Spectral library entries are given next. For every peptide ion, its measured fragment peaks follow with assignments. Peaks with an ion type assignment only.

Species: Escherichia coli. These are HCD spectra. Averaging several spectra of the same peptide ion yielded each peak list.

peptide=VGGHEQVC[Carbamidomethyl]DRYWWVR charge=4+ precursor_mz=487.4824
110.072;40 [imm H] 129.102;20 [a2] 136.076;25 [imm Y]
159.091;10 [imm W] 175.119;28 [y1] 228.135;7 [int. QV]
252.109;21 [int. GGH] 460.270;5 [y3] 483.257;11 [y6^2]
578.603;57 [y12^3] 597.611;12 [y13^3] 616.617;100 [y14^3]
620.786;21 [y8^2] 646.346;7 [y4] 670.323;22 [y9^2]
725.835;11 [y10-17^2] 734.352;31 [y10^2] 798.872;58 [y11^2]
Confidence in the match: firm, 99%

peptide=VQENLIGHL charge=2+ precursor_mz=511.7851
72.081;100 [imm V] 86.096;13 [imm L/I] 110.072;17 [imm H]
211.107;17 [b2-17] 228.135;32 [b2] 269.160;22 [y2]
308.172;10 [y3-18] 326.182;38 [y3] 357.174;11 [b3]
439.266;17 [y4] 453.240;12 [y8-18^2]
Confidence in the match: firm, 99%

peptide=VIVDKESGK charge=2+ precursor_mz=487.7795
102.055;12 [imm E] 129.103;26 [y1-18] 130.087;7 [y1-17]
147.113;11 [y1] 185.165;100 [a2] 213.160;34 [b2]
291.167;17 [y3] 381.704;15 [y7^2] 402.198;7 [y4-18]
420.209;10 [y4] 438.246;16 [y8^2] 472.241;8 [int. VDKE]
548.305;21 [y5] 663.332;32 [y6] 744.388;8 [y7-18]
762.400;90 [y7]
Confidence in the match: firm, 99%

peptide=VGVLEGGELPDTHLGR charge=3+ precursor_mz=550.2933
175.119;8 [y1] 185.165;7 [int. VL-28] 211.144;11 [int. LP]
213.159;6 [int. VL] 232.140;9 [y2] 256.165;24 [b3]
270.181;6 [int. GVL] 345.226;7 [y3] 373.135;8 [int. EGGE]
398.209;31 [y7^2] 454.751;10 [y8^2] 482.284;6 [y4]
576.294;18 [y11^2] 583.331;17 [y5] 631.810;10 [y12-18^2]
640.816;12 [y12^2] 697.358;11 [y13^2] 795.411;100 [y7]
908.495;12 [y8] 1151.576;12 [y11]
Confidence in the match: firm, 99%

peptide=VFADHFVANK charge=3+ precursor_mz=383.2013
110.072;47 [imm H] 120.081;100 [imm F] 129.103;51 [y1-18]
130.087;22 [y1-17] 147.113;23 [y1] 219.150;19 [a2]
225.099;8 [int. DH-28] 244.130;8 [y2-17] 247.145;8 [b2]
253.094;19 [int. DH] 257.141;6 [int. HF-28] 261.156;13 [y2]
285.135;11 [int. HF] 324.131;23 [int. ADH] 332.194;12 [y3]
358.198;6 [y6^2] 400.162;15 [int. DHF] 431.262;8 [y4]
578.330;10 [y5]
Confidence in the match: firm, 99%